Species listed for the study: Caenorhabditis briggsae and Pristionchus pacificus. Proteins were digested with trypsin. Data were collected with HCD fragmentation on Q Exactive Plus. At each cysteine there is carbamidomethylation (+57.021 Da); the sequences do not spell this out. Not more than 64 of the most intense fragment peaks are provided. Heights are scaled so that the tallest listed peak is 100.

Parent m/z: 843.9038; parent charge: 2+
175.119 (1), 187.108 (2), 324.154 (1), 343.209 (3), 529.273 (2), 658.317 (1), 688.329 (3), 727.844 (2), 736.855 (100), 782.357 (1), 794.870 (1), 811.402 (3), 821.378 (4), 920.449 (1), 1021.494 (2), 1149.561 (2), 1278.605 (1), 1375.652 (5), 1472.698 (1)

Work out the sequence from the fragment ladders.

The precursor ion at m/z 843.9038 carries charge 2+, so its neutral mass is 1685.793 Da.

Series: y; read from: C-terminus; start: water plus a proton (19.018):
y1 175.119: +156.101 = R
y3 343.209: +168.090 = a gap that could be A + P
y(n) 529.273: +186.064 = a gap that could be W, or A + D, or E + G
y(n) 658.317: +129.044 = E
y(n) 821.378: +163.061 = Y
y(n) 920.449: +99.071 = V
y(n) 1021.494: +101.045 = T
y(n) 1149.561: +128.067 = Q
y(n) 1278.605: +129.044 = E
y(n) 1375.652: +97.047 = P
y(n) 1472.698: +97.046 = P
Subtracting the last y ion from MH+: 214.10 = a gap that could be D + V

That gives <gap 214.10>PPEQTVYE<gap 186.064><gap 168.090>R; these steps do not settle the rest.

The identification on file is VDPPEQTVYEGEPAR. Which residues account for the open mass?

Gap 214.10 -> VD (214.095)
Gap 186.064 -> GE (186.064)
Gap 168.090 -> PA (168.090)
Whole peptide: calculated 1685.790 Da, measured 1685.793.

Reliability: very high, 99%
Fragment ions:
- y(1), 175.119
- a(2), 187.108
- internal-PPE, 324.154
- y(3), 343.209
- y(5), 529.273
- y(6), 658.317
- y(12)^2, 688.329
- y(13)-H2O^2, 727.844
- y(13)^2, 736.855
- y(7), 821.378
- y(8), 920.449
- y(9), 1021.494
- y(10), 1149.561
- y(11), 1278.605
- y(12), 1375.652
- y(13), 1472.698